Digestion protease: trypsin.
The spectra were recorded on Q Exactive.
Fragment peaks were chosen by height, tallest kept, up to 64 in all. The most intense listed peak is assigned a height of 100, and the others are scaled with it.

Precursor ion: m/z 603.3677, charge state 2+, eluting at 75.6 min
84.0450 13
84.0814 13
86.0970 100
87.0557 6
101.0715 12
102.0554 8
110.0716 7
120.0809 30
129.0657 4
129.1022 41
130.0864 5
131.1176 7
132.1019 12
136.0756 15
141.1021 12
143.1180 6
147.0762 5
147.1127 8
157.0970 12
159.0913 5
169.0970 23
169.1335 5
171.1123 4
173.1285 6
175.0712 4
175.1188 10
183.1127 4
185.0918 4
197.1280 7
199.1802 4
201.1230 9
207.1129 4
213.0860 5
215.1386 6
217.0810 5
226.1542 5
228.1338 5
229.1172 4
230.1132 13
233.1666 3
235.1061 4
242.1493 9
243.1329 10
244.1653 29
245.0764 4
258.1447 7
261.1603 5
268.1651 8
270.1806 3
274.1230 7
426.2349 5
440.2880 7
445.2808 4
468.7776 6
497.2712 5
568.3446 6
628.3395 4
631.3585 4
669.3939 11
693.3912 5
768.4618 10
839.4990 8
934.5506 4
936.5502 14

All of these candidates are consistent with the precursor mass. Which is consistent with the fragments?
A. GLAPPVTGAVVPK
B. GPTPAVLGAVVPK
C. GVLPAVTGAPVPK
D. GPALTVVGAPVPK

Pick C, GVLPAVTGAPVPK.

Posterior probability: 99%
Fragment ions: 86.0970 = imm L/I, 129.1022 = a2, 244.1653 = y2, 169.0970 = int. PA, 936.5502 = y10, 230.1132 = int. TGA, 84.0814 = imm K-NH3, 101.0715 = int. GA-CO, 141.1021 = int. PA-CO, 157.0970 = b2, 669.3939 = y7, 768.4618 = y8, 201.1230 = int. VT, 839.4990 = y9, 147.1127 = y1, 268.1651 = int. PAV, 197.1280 = int. PV, 440.2880 = y4, 258.1447 = int. VTG, 568.3446 = y6, 143.1180 = int. AV-CO, 173.1285 = int. VT-CO, 468.7776 = y10^2, 497.2712 = int. PAVTGA, 226.1542 = y2-H2O, 130.0864 = y1-NH3, 169.1335 = int. PV-CO, 426.2349 = int. PAVTG, 171.1123 = int. AV, 183.1127 = int. VT-H2O, 129.0657 = int. GA, 270.1806 = b3